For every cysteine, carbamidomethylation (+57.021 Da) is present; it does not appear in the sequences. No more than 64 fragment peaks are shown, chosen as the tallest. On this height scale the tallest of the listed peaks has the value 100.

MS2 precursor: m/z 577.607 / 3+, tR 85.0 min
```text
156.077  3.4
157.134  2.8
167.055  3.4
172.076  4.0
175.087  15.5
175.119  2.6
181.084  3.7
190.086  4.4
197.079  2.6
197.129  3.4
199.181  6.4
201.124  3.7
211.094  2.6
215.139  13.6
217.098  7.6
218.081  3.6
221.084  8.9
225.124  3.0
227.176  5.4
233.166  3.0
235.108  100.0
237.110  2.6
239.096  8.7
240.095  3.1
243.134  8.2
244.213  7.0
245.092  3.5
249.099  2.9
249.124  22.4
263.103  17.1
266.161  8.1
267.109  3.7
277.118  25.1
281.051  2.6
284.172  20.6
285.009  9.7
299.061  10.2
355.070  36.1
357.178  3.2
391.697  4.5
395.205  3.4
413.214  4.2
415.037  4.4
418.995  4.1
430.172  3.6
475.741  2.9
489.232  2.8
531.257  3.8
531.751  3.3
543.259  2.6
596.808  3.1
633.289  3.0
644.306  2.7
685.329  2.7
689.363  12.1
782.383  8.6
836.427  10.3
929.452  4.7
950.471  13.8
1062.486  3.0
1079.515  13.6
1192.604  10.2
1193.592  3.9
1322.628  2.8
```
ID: DFFELENFIYEHK
Confidence: 0.99
Modifications: none
Calculated mass: 1729.7988 Da
Intensity explained: 60%
From protein: Uncharacterized protein (EHI_068710, C4LU61)
Taxon: Entamoeba histolytica
Observed mass: 1729.799 Da
Order not shown by the fragments: D1-F2, F3-E4, I9-Y10, H12-K13
Marked peaks: 215.139 (internal EL-CO) | 225.124 (internal EL-H2O) | 235.108 (a2) | 243.134 (internal EL) | 245.092 (b2-H2O) | 249.099 (internal EH-H2O) | 249.124 (internal FE-CO) | 263.103 (b2) | 266.161 (y2-H2O) | 267.109 (internal EH) | 277.118 (internal FE) | 284.172 (y2) | 357.178 (internal LEN) | 395.205 (y3-H2O) | 413.214 (y3) | 430.172 (internal YEH) | 475.741 (y7(2+)) | 531.257 (y8-H2O(2+)) | 531.751 (y8-NH3(2+)) | 543.259 (internal IYEH) | 596.808 (y9(2+)) | 689.363 (y5) | 836.427 (y6) | 950.471 (y7) | 1062.486 (y8-NH3) | 1079.515 (y8) | 1192.604 (y9)

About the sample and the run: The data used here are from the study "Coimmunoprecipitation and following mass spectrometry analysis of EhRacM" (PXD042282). The analysed material came from Entamoeba histolytica HM-1:IMSS. The sample: strain: HM-1:IMSS; material: trophozoites; genotype: HA-EhRacM overexpression; treatment: DSP crosslinking; medium: BIS medium; extract: anti-HA co-immunoprecipitation eluate. The proteins were cleaved with trypsin. These spectra were measured on Orbitrap Fusion Lumos.